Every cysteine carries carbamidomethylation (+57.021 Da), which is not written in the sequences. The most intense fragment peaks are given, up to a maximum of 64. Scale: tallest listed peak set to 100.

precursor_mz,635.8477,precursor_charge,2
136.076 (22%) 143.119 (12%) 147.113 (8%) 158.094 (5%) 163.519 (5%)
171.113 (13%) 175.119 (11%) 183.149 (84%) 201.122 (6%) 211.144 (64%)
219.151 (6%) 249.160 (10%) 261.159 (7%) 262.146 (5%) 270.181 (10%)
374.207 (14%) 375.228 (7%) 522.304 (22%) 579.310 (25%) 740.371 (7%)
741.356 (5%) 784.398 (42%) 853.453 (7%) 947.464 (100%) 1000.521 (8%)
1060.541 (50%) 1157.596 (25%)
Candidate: IPLYFDFLSR
Posterior probability: 99%
Mods: none
Formula: C63H91N13O15
Error: +4.0 ppm
Intensity explained: 84%
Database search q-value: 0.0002
Precursor neutral mass: 1269.681 Da
Explained peaks:
m/z 175.119: y1
m/z 262.146: y2
m/z 375.228: y3
m/z 522.304: y4
m/z 784.398: y6
m/z 947.464: y7
m/z 1060.541: y8
m/z 1157.596: y9
m/z 579.310: y9(2+)
m/z 211.144: b2
m/z 158.094: y1-17
m/z 183.149: a2
m/z 201.122: int(LS)
m/z 261.159: int(FL)
m/z 374.207: int(PLY)
m/z 136.076: immonium Y

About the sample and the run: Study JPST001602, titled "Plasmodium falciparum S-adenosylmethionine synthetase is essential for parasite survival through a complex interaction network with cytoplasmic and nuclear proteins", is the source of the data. Conditions of this sample: organism: Plasmodium falciparum; strain: NF54; extract: streptavidin pull-down of biotinylated proteins; method: nanoLC-MS/MS Orbitrap Exploris 480 DDA positive mode. The protein sample was treated with trypsin for digestion. Fragmentation method: HCD.